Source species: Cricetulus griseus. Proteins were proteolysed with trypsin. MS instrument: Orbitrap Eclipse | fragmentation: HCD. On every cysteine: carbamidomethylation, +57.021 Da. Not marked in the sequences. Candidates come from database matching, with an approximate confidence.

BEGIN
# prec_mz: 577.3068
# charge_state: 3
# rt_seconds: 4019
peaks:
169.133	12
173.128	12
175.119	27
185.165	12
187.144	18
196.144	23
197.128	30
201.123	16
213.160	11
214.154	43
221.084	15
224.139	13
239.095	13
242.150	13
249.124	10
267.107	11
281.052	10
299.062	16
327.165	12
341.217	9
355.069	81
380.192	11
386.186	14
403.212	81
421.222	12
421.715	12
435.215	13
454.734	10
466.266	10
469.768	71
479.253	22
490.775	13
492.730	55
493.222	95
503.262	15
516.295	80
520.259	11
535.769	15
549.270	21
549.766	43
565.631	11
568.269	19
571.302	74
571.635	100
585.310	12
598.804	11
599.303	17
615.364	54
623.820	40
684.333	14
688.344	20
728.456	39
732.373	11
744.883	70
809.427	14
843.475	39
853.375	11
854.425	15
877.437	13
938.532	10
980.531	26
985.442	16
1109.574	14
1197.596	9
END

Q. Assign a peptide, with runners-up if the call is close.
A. QILEHEHDLVLPMR
Probability correct: 99%

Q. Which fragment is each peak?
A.
mz,ion
175.12,y1 +R
403.21,y3 +PM
516.30,y4 +L
615.36,y5 +V
843.48,y7 +DL
980.53,y8 +H
490.78,y8²⁺
1109.57,y9 +E
623.82,y10²⁺ +H
688.34,y11²⁺ +E
744.88,y12²⁺ +L
242.15,b2 +QI
386.19,y3-NH3
224.14,b2-H2O
466.27,b4-H2O
732.37,b6-H2O
435.22,b7-H2O²⁺
985.44,b8-NH3
492.73,b8-H2O²⁺
493.22,b8-NH3²⁺
549.27,b9-H2O²⁺
549.77,b9-NH3²⁺
1197.60,b10-NH3
598.80,b10-H2O²⁺
599.30,b10-NH3²⁺
214.15,a2
571.30,precursor-H2O³⁺
571.64,precursor-NH3³⁺
185.17,int(LV-CO)
213.16,int(LV)
267.11,int(EH)
380.19,int(LEH)

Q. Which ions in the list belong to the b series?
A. b2.

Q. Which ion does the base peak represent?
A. m/z 571.635 is identified as precursor-NH3³⁺, representing the whole peptide after loss of ammonia.

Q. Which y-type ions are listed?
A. y1, y3, y4, y5, y7, y8, y9, y10, y11 and y12.

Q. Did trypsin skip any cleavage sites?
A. The peptide contains none.